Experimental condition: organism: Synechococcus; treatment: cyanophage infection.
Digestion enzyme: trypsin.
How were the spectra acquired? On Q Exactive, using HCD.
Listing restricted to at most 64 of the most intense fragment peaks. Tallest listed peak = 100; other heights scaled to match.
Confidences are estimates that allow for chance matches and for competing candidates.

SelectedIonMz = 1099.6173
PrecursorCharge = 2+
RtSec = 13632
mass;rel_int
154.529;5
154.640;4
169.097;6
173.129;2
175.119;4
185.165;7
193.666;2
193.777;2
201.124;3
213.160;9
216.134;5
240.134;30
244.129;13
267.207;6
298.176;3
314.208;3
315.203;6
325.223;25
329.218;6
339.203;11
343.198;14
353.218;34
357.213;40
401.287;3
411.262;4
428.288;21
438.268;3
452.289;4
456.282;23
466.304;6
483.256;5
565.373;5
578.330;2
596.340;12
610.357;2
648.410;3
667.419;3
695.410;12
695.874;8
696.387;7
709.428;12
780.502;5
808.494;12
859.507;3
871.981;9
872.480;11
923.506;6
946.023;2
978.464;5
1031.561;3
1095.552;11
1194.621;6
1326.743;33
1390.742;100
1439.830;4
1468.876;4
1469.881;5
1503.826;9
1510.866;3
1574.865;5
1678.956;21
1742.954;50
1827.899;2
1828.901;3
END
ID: IVSGVPAAIPVVGDFM[+15.9949]VELLR
Assignment confidence: 0.99
Competing matches: n/a
Formula: C101H168N24O28S
Calculated mass: 2197.2181 Da
Backbone bonds with an ion: 11 of 20
Measured neutral mass: 2197.220 Da
Interpreted peaks: 175.119 -> y1 +R | 401.287 -> y3 +LL | 923.506 -> y7 | 1095.552 -> y9 +GD | 1194.621 -> y10 +V | 1390.742 -> y12 +PV | 695.874 -> y12++ | 1503.826 -> y13 +I | 1574.865 -> y14 +A | 1742.954 -> y16 +PA | 871.981 -> y16++ | 213.160 -> b2 +IV | 357.213 -> b4 +SG | 456.282 -> b5 +V | 695.410 -> b8 +PAA | 808.494 -> b9 +I | 859.507 -> y7-CH4SO | 1326.743 -> y12-CH4SO | 1439.830 -> y13-CH4SO | 1510.866 -> y14-CH4SO | 1678.956 -> y16-CH4SO | 339.203 -> b4-H2O | 438.268 -> b5-H2O | 185.165 -> a2 | 329.218 -> a4 | 428.288 -> a5 | 667.419 -> a8 | 780.502 -> a9 | 169.097 -> internal PA | 240.134 -> internal PAA | 244.129 -> internal VSG | 343.198 -> internal VSGV | 353.218 -> internal PAAI | 872.480 -> y16++ 13C